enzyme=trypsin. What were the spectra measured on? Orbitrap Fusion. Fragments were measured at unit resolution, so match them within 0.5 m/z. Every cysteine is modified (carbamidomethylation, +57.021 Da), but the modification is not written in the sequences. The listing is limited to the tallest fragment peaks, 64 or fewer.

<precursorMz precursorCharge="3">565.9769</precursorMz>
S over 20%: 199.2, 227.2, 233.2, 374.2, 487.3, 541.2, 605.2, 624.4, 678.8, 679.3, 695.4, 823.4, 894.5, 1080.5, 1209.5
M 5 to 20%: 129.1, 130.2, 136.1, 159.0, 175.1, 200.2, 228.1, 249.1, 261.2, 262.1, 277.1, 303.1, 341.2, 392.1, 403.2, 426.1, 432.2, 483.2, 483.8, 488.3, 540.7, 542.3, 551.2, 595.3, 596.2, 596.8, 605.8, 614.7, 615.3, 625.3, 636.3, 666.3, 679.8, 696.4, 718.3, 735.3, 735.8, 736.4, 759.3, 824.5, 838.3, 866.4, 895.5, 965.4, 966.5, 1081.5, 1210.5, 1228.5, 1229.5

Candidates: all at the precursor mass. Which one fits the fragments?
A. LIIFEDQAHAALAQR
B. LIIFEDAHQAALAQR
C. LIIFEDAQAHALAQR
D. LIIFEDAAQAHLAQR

D

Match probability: 99%
Peak labels: y1 = 175.1 | a2 = 199.2 | b2 = 227.2 | y2 = 303.1 | y3 = 374.2 | y9 2+ = 483.2 | y4 or b4 = 487.3 | y10 2+ = 541.2 | y11 2+ or b11 2+ = 605.2 | y5 = 624.4 | y5 isotope = 625.3 | y12 2+ = 678.8 | y6 = 695.4 | y6 isotope = 696.4 | y13 2+ = 735.8 | y7 = 823.4 | y7 isotope = 824.5 | y8 = 894.5 | y8 isotope = 895.5 | y9 = 965.4 | y9 isotope = 966.5 | y10 = 1080.5 | y10 isotope = 1081.5 | y11 or b11 = 1209.5